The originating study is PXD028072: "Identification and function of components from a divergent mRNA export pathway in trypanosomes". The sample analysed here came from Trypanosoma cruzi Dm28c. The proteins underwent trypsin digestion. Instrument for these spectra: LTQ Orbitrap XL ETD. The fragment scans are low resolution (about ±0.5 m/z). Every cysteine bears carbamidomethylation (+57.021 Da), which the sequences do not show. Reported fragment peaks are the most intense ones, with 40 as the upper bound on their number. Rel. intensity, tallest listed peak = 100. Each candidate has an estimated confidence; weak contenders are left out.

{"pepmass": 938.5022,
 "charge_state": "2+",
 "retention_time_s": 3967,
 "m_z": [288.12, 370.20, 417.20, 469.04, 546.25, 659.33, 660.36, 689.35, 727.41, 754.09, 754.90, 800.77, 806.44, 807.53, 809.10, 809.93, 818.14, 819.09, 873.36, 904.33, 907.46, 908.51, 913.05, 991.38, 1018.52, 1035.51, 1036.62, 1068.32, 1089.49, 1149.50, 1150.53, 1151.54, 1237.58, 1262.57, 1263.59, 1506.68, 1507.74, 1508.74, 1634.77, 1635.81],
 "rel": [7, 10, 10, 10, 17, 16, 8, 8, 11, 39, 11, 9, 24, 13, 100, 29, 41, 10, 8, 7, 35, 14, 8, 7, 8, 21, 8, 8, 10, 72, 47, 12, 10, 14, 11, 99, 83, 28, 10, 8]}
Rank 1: LQQPFINQTFLEELR
Est. probability: 99%
Monoisotopic mass: 1874.9890 Da
Share of listed intensity explained: 80%
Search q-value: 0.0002
Protein match: Alkylglycerone-phosphate synthase (TCDM_06263, V5BCB2)
Protein positions: 77-91
Residues the ladder does not order: L1-Q2, P4-F5, L14-R15
Fragment annotation: [(288.12, "y2+"), (370.20, "b3+"), (417.20, "y3+"), (546.25, "y4+"), (659.33, "y5+"), (660.36, "y5+ iso1"), (727.41, "b6+"), (754.09, "y12++"), (806.44, "y6+"), (807.53, "y6+ iso1"), (809.10, "y13-H2O++"), (818.14, "y13++"), (907.46, "y7+"), (908.51, "y7+ iso1"), (1018.52, "y8-NH3+"), (1035.51, "y8+"), (1036.62, "y8+ iso1"), (1149.50, "y9+"), (1150.53, "y9+ iso1"), (1262.57, "y10+"), (1263.59, "y10+ iso1"), (1506.68, "y12+"), (1507.74, "y12+ iso1"), (1634.77, "y13+"), (1635.81, "y13+ iso1")]